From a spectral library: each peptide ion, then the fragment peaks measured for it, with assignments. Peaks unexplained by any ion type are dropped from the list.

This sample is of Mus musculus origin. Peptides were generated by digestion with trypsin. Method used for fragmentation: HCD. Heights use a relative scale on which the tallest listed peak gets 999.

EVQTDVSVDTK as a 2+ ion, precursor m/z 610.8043
101.0713 462 immonium Q
129.1023 942 y(1)-H2O
130.0863 243 y(1)-NH3
147.1128 584 y(1)
201.1231 999 a(2)
211.1070 320 b(2)-H2O
229.1177 230 b(2)
248.1602 459 y(2)
339.1652 408 b(3)-H2O
363.1863 448 y(3)
487.7417 217 y(9)-H2O^2
549.2877 566 y(5)
648.3594 236 y(6)
763.3824 313 y(7)
864.4268 468 y(8)
ID confidence: 0.99